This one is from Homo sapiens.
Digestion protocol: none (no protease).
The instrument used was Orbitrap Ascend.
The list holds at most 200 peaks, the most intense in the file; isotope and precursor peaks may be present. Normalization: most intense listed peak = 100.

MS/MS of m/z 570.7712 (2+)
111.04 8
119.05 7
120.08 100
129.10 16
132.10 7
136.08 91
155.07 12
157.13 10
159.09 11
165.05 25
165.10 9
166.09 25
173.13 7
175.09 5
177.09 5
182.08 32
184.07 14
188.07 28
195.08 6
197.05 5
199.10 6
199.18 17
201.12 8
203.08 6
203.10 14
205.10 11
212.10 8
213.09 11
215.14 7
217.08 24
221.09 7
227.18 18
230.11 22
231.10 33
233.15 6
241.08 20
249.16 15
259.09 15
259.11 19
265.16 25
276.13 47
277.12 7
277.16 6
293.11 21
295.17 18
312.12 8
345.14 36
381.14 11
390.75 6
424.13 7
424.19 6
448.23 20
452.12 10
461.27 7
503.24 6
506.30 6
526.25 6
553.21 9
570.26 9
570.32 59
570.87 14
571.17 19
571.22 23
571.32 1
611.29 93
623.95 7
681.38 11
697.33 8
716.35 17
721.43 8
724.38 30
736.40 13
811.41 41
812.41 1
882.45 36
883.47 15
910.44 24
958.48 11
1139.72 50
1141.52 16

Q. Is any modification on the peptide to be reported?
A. No, none to report.

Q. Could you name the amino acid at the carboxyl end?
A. That is tryptophan (W).

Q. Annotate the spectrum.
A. 136.08 = imm. Y | 159.09 = imm. W | 205.10 = y1 | 231.10 = a2 | 241.08 = b2-H2O | 259.09 = b2 | 312.12 = b3-H2O | 448.23 = y3 | 611.29 = y4 | 724.38 = y5 | 811.41 = y6 | 812.41 = y6 iso1 | 882.45 = y7

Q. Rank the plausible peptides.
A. EEASIYSRW
Match confidence: high

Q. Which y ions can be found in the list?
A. y1, y3, y4, y5, y6 and y7.

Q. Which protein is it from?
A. Phosphatidylserine lipase ABHD16A (ABHD16A, O95870), residues 481 to 489.